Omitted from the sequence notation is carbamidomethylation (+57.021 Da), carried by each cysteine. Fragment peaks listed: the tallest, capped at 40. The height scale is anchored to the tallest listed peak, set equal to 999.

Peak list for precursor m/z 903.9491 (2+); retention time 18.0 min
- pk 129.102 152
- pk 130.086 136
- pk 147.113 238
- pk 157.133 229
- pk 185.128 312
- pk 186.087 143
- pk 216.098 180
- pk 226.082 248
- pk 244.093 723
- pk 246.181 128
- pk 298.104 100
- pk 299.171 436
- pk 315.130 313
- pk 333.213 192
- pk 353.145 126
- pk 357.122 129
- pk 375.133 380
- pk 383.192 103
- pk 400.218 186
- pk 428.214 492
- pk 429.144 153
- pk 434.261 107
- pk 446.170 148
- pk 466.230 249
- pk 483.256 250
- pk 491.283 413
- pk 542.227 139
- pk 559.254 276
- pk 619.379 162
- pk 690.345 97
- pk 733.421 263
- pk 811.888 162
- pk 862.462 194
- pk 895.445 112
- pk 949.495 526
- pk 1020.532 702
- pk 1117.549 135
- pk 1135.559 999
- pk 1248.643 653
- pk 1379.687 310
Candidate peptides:
  LANEMLDASENKGTSVK 99%
Elemental formula: C74H127N21O29S; Calculated mass: 1805.8829 Da; Error: +0.4 ppm; Species: Aliivibrio salmonicida
Peak labels:
1135.559: y11
244.093: NE internal
1020.532: y10
1248.643: y12
949.495: y9
428.214: b4
299.171: b3
491.283: y5
375.133: NEM internal
315.130: ANE internal
185.128: b2
1379.687: y13
559.254: b5
733.421: y7
226.082: NE-18 internal
147.113: y1
157.133: a2
862.462: y8
333.213: y3
400.218: a4
216.098: NE-28 internal
619.379: y6
811.888: y15(2+)
129.102: y1-18
446.170: ANEM internal
186.087: AN internal
542.227: b5-17
130.086: y1-17
1117.549: y11-18
357.122: NEM-18 internal
246.181: y2
434.261: y4
690.345: y13(2+)

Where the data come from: The material is from Aliivibrio salmonicida LFI1238. Proteolysis: trypsin. Fragment spectra were generated by HCD and measured on Q Exactive.